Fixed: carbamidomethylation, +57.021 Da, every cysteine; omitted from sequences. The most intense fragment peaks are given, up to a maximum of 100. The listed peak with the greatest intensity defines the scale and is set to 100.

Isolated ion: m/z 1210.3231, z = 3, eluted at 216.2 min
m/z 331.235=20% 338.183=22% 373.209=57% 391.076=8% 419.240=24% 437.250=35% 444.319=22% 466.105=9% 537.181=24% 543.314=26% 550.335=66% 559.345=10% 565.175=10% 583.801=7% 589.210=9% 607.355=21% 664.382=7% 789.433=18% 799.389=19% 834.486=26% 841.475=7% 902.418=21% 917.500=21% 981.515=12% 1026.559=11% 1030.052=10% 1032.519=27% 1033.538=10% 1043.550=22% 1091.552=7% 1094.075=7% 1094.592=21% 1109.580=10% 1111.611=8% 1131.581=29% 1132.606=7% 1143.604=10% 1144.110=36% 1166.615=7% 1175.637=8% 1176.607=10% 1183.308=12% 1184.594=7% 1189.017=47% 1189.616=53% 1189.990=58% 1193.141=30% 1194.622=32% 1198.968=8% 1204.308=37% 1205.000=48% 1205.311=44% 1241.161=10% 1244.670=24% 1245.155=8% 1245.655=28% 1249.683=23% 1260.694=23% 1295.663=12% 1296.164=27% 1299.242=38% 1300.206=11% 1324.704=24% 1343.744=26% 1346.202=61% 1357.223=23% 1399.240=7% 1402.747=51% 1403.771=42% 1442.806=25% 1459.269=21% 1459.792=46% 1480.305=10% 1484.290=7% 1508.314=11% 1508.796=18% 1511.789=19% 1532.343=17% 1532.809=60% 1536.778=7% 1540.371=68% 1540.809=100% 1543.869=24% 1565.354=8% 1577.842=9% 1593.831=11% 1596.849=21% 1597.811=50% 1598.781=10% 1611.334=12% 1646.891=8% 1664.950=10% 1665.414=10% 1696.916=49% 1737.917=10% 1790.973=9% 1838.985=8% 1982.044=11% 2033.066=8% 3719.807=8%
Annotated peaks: [(331.235, "y3"), (338.183, "b3"), (419.240, "b4-H2O"), (437.250, "b4"), (444.319, "y4"), (550.335, "b5"), (559.345, "y5"), (583.801, "b13^2"), (607.355, "b6"), (664.382, "b7"), (789.433, "y7"), (834.486, "b9"), (917.500, "y8"), (981.515, "b10"), (1026.559, "y20^2"), (1032.519, "y9"), (1043.550, "b23^2"), (1091.552, "b12-H2O"), (1094.075, "b24^2"), (1109.580, "b12"), (1131.581, "y10"), (1143.604, "b25^2"), (1166.615, "b13"), (1175.637, "y23^2"), (1193.141, "b26^2"), (1204.308, "precursor-H2O^3"), (1241.161, "b27-NH3^2"), (1244.670, "y11"), (1249.683, "b27^2"), (1260.694, "y25^2"), (1324.704, "y27^2"), (1343.744, "y12"), (1442.806, "y13"), (1511.789, "y31^2"), (1543.869, "y14"), (1577.842, "b17"), (1596.849, "y33^2"), (1696.916, "y35^2"), (1737.917, "y16"), (1790.973, "b20"), (1838.985, "y17")]
Interpretation: HVTVIGGGLM[Oxidation]GAGIAQVAAATGHTVVLVDQTEDILAK
Estimated confidence: very strong, 99%
Molecular formula: C158H266N44O51S
Monoisotopic mass: 3627.9294 Da
Matched intensity: 37%
Backbone bonds with an ion: 25 of 36
Source protein: Hydroxyacyl-coenzyme A dehydrogenase, mitochondrial (Hadh, Q61425)
Residues: 29-65
Neutral mass: 3627.947 Da

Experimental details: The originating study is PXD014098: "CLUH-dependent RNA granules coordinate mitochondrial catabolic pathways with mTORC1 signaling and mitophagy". The sample derives from Mus musculus. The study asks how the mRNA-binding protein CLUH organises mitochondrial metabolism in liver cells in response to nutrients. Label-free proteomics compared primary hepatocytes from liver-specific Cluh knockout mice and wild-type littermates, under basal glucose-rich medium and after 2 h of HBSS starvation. Cleavage enzyme: trypsin. Precursors were fragmented using HCD; instrument: Q Exactive.